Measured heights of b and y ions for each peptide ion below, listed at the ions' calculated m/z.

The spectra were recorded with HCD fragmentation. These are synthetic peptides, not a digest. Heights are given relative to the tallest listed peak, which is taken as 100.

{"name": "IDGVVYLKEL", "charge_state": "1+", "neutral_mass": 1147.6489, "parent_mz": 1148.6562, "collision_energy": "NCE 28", "mz": [1017.562, 647.340, 760.424, 389.239, 665.387, 502.324, 920.545, 764.455, 385.208, 484.277], "intensity": [100, 93, 56, 48, 40, 33, 30, 24, 21, 20], "ann": ["b9", "b6", "b7", "y3", "y5", "y4", "y8", "y6", "b4", "b5"]}

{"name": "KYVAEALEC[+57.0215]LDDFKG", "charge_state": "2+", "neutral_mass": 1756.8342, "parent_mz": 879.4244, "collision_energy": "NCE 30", "mz": [204.134, 351.203, 391.234, 1167.535, 292.166, 591.314, 462.271, 775.435, 662.351, 854.371, 1096.498, 983.414, 466.230, 1367.615, 904.477, 581.257, 1296.578, 1064.508, 694.341, 1407.646, 1177.592, 1292.619, 1466.683, 532.758, 841.908, 704.327, 589.300, 684.311], "intensity": [100, 84, 70, 50, 49, 47, 46, 44, 43, 40, 38, 38, 37, 35, 34, 31, 25, 19, 18, 14, 12, 11, 9, 3, 3, 2, 2, 2], "ann": ["y2", "y3", "b3", "y10", "b2", "b5", "b4", "b7", "b6", "y7", "y9", "y8", "y4", "y12", "b8", "y5", "y11", "b9", "y6", "b12", "b10", "b11", "y13", "b9++", "b14++", "b12++", "b10++", "y12++"]}

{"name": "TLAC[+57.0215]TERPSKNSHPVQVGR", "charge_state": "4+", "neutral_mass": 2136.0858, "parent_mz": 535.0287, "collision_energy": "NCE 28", "mz": [641.659, 617.980, 215.139, 655.389, 679.353, 635.992, 564.636, 328.198, 508.745, 459.267, 286.176, 741.860, 846.450, 497.265, 487.939, 653.355, 396.727, 440.243, 175.119, 558.336], "intensity": [100, 15, 10, 10, 9, 5, 4, 4, 2, 2, 2, 1, 1, 1, 1, 1, 1, 1, 1, 1], "ann": ["y17+++", "y16+++", "b2", "y6", "y18+++", "b17+++", "y15+++", "y6++", "b9++", "y4", "b3", "b13++", "y15++", "y9++", "y13+++", "y12++", "y7++", "y8++", "y1", "y5"]}

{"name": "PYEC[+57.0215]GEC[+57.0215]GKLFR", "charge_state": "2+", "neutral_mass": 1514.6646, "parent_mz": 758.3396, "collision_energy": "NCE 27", "mz": [709.813, 1255.556, 1126.513, 628.282, 966.483, 261.123, 390.166, 780.419, 563.760, 435.271, 175.119, 1418.619, 550.197, 322.187, 620.388, 909.461, 736.261, 1081.408, 1341.560, 1194.492, 896.291, 563.366, 607.218, 483.745], "intensity": [100, 91, 90, 78, 61, 60, 58, 42, 27, 23, 23, 23, 18, 18, 17, 15, 15, 11, 10, 7, 5, 4, 4, 3], "ann": ["y11++", "y10", "y9", "y10++", "y8", "b2", "b3", "y6", "y9++", "y3", "y1", "y11", "b4", "y2", "y5", "y7", "b6", "b9", "b11", "b10", "b7", "y4", "b5", "y8++"]}

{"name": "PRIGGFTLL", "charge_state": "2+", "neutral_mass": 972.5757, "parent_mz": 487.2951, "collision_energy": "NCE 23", "mz": [729.404, 842.488, 421.748, 365.206, 245.186, 132.102, 628.357, 254.161, 346.234, 314.682, 367.245, 720.429, 481.288, 424.267, 876.530, 493.302], "intensity": [100, 69, 50, 45, 40, 38, 20, 5, 3, 2, 2, 2, 2, 1, 1, 1], "ann": ["b7", "b8", "b8++", "b7++", "y2", "y1", "b6", "b2", "y3", "b6++", "b3", "y7", "b5", "b4", "y8", "y4"]}

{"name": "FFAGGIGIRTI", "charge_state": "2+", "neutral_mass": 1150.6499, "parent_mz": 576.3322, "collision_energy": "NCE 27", "mz": [857.520, 786.483, 295.144, 559.356, 729.462, 672.440, 1004.589, 366.181, 389.251, 480.224, 502.335, 502.798, 593.308, 233.150, 423.203, 429.264, 919.515, 650.330, 132.102, 1020.562, 336.724, 510.785, 365.235, 763.414, 393.745, 460.261], "intensity": [100, 48, 37, 35, 13, 8, 8, 7, 5, 3, 3, 2, 2, 1, 1, 1, 1, 1, 1, 1, 1, 1, 1, 1, 1, 1], "ann": ["y9", "y8", "b2", "y5", "y7", "y6", "y10", "b3", "y3", "b5", "y4", "y10++", "b6", "y2", "b4", "y9++", "b9", "b7", "y1", "b10", "y6++", "b10++", "y7++", "b8", "y8++", "b9++"]}

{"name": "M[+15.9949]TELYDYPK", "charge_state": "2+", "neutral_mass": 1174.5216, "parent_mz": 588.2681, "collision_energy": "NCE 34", "mz": [244.166, 685.319, 407.229, 249.090, 798.403, 927.446, 522.256, 147.113, 378.133, 1028.494, 491.217, 343.163, 769.307, 399.705], "intensity": [100, 47, 40, 33, 31, 23, 22, 15, 13, 8, 3, 1, 1, 1], "ann": ["y2", "y5", "y3", "b2", "y6", "y7", "y4", "y1", "b3", "y8", "b4", "y5++", "b6", "y6++"]}

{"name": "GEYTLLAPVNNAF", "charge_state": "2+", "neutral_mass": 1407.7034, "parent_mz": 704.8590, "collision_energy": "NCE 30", "mz": [661.330, 732.367, 166.086, 564.266, 748.388, 350.135, 677.350, 451.182, 237.123, 187.071, 465.209, 845.440, 845.452], "intensity": [100, 53, 41, 19, 14, 14, 14, 13, 11, 11, 11, 5, 5], "ann": ["y6", "y7", "y1", "b5", "b7", "b3", "b6", "b4", "y2", "b2", "y4", "b8", "y8"]}